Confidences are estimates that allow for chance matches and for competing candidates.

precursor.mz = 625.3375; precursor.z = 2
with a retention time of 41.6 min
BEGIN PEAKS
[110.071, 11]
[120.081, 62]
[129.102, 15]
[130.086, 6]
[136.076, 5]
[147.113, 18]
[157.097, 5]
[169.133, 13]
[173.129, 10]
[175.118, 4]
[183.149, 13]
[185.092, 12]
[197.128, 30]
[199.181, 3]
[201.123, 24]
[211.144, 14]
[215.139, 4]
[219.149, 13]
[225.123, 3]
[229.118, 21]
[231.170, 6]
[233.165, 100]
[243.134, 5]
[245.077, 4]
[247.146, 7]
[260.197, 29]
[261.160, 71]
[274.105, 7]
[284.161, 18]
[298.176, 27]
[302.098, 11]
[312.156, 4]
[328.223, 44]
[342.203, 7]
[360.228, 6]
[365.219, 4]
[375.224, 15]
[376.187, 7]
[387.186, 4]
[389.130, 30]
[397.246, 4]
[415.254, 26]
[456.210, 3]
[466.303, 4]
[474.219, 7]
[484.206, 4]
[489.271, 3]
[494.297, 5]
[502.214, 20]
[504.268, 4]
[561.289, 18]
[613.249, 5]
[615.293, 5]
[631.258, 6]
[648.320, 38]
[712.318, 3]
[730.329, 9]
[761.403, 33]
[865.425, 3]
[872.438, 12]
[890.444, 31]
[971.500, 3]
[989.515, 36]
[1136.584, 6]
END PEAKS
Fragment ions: [(147.11, "y1"), (260.20, "y2"), (375.22, "y3"), (504.27, "y4"), (561.29, "y5"), (648.32, "y6"), (761.40, "y7"), (890.44, "y8"), (989.52, "y9"), (1136.58, "y10"), (261.16, "b2"), (360.23, "b3"), (489.27, "b4"), (129.10, "y1-18"), (130.09, "y1-17"), (872.44, "y8-18"), (971.50, "y9-18"), (233.17, "a2"), (173.13, "internal LS-28"), (201.12, "internal LS"), (215.14, "internal EL-28"), (219.15, "internal FV-28"), (225.12, "internal EL-18"), (229.12, "internal VE"), (243.13, "internal EL"), (245.08, "internal ED"), (247.15, "internal FV"), (274.11, "internal SGE"), (302.10, "internal GED"), (342.20, "internal VEL"), (376.19, "internal FVE"), (387.19, "internal ELSG"), (389.13, "internal SGED"), (120.08, "imm(F)")]
First choice: LFVELSGEDIK
Estimated probability: 0.99
PTMs: none
Error: +0.2 ppm
Intensity explained: 68%
Bond coverage: 10 of 10
Stretches of unproven order: none

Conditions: Fragmentation type: HCD. Origin: chemical peptide synthesis.